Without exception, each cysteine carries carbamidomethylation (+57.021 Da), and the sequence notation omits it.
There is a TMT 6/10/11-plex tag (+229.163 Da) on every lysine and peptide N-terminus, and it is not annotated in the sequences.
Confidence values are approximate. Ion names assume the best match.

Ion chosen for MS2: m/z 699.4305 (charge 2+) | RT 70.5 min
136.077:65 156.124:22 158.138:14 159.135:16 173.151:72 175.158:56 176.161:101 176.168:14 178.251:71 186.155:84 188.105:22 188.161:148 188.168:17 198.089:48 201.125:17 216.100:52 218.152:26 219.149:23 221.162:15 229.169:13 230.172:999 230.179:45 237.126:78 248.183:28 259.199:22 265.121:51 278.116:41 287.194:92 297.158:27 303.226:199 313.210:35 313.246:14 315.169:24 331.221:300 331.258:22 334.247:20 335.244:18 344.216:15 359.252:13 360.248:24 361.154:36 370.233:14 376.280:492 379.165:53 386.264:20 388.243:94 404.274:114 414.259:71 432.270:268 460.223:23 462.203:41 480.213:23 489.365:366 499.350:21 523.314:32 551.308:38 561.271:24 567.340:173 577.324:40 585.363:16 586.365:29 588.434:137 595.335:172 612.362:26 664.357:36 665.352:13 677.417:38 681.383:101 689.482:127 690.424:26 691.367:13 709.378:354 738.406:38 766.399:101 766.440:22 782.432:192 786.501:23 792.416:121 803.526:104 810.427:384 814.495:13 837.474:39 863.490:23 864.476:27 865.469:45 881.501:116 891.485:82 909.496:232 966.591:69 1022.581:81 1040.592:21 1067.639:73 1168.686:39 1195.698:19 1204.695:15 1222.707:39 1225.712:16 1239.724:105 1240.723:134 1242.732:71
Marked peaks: tag ion at 230.172, y1+ at 376.280, b5+ at 810.427, y2+ at 489.365, b4+ at 709.378, b1+ at 331.221, b2+ at 432.270, b6+ at 909.496, a1+ at 303.226, a5+ at 782.432, a3+ at 567.340, b3+ at 595.335, y3+ at 588.434, y4+ at 689.482, b5-H2O+ at 792.416, a6+ at 881.501, a2+ at 404.274, y5+ at 803.526, a4+ at 681.383, b6-H2O+ at 891.485, b7+ at 1022.581, int(TY-CO) at 237.126, y7+ at 1067.639, b2-H2O+ at 414.259, y6+ at 966.591, imm Y at 136.077, int(TYN) at 379.165, int(NT) at 216.100, int(TY) at 265.121, int(NT-H2O) at 198.089, int(YN) at 278.116, b3-H2O+ at 577.324, int(TYN-H2O) at 361.154, int(NTV-H2O) at 297.158, precursor-H2O++ at 690.424, int(NTV) at 315.169, int(TYNT) at 480.213, y5-NH3+ at 786.501, int(NT-CO) at 188.105, int(TV) at 201.125, b4-H2O+ at 691.367, y1-NH3+ at 359.252
Suggested sequence: TTYNTVIK
Assignment confidence: 0.99
Modified residues: only the fixed ones
Chemical formula: C58[13C]8H110N12[15N]2O18
Calculated monoisotopic mass: 1396.8332 Da
Share of listed intensity explained: 73%
Bonds covered: 7 of 7
Species: Desulfitobacterium hafniense
Order not fixed by the main ion series: none

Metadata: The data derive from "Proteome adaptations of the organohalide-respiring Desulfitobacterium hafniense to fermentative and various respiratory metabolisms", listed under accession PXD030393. The sample was sourced from Desulfitobacterium hafniense DCB-2. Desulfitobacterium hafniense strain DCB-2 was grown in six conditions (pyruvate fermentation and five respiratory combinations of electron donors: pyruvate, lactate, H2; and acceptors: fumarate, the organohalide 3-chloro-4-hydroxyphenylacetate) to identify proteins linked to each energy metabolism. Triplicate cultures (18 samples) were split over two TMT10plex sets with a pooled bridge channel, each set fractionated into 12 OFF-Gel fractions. Experimental condition: strain: DCB-2; material: cells; extract: OFF-Gel peptide fraction; fraction: 12. Peptides were generated by digestion with trypsin. The instrument in this experiment was Orbitrap Fusion Lumos; ions were fragmented by HCD.